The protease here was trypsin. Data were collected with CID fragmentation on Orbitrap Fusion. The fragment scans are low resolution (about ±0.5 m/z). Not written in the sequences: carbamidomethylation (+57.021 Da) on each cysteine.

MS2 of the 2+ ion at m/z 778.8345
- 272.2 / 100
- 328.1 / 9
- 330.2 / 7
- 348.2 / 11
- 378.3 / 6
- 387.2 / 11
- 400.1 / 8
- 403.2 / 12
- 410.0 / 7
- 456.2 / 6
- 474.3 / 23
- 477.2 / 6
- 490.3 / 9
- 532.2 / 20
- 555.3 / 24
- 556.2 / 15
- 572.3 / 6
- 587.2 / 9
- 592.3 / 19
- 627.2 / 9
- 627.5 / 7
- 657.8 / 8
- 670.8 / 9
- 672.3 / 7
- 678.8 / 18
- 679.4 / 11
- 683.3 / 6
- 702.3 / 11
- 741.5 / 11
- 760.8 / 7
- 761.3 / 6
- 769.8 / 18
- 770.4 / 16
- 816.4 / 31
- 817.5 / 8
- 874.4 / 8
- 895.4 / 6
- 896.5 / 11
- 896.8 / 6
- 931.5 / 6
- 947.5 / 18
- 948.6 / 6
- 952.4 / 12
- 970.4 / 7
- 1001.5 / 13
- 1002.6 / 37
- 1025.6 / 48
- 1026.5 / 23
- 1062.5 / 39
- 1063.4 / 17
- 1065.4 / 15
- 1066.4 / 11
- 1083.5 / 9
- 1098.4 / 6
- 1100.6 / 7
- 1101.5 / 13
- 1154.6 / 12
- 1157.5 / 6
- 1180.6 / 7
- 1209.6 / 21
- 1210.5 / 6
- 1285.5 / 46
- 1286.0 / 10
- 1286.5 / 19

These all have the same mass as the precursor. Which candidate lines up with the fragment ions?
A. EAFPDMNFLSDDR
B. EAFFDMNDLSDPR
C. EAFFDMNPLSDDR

B, that is, EAFFDMNDLSDPR.

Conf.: almost certain, 99%
Peak labels: [(272.2, "y2"), (330.2, "b3-H2O"), (348.2, "b3"), (387.2, "y3"), (456.2, "y4-H2O"), (474.3, "y4"), (477.2, "b4-H2O"), (587.2, "y5"), (592.3, "b5-H2O"), (678.8, "y11²⁺"), (702.3, "y6"), (741.5, "b6"), (769.8, "precursor-H2O²⁺"), (816.4, "y7"), (817.5, "y7 iso1"), (947.5, "y8"), (948.6, "y8 iso1"), (952.4, "b8-H2O"), (970.4, "b8"), (1062.5, "y9"), (1063.4, "y9 iso1"), (1083.5, "b9"), (1209.6, "y10"), (1210.5, "y10 iso1"), (1285.5, "b11")]